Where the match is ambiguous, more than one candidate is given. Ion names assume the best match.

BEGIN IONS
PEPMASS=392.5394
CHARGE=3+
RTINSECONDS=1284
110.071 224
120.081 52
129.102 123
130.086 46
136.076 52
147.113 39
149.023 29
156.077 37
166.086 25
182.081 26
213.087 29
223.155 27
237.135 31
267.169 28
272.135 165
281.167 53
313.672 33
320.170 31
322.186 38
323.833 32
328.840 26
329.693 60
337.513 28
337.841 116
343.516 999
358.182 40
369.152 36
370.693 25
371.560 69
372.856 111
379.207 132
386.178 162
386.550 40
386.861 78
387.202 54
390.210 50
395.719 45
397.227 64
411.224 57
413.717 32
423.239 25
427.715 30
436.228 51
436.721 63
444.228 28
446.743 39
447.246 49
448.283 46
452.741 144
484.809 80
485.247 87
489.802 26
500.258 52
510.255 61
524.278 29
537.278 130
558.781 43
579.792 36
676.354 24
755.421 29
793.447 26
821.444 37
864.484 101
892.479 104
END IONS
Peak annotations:
y1+ +F 166.086
y2+ +R 322.186
y3+ +T 423.239
y4+ +N 537.278
y6++ +PR 395.719
y7++ +N 452.741
y8++ +D 510.255
b2+ +RD 272.135
b3+ +N 386.178
b5++ +PR 320.170
b7++ +NT 427.715
y5-NH3+ 676.354
y6-NH3++ 387.202
y7-NH3++ 444.228
b3-NH3+ 369.152
a3+ 358.182
precursor-NH3+++ 386.861
immonium F 120.081
Peptide call: RDNPRNTRF
Confidence: 99%
PTMs: none | Elemental formula: C48H78N20O15 | Stretches of unproven order: P4-R5

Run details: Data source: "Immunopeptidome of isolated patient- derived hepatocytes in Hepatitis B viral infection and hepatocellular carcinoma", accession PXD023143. Origin (species): Homo sapiens. Recorded for this sample: extract: HLA-I bound peptides (immunoprecipitation). Digestion: none; peptides measured without protease treatment. The measurements used Orbitrap Fusion Lumos as the mass spectrometer and HCD for fragmentation.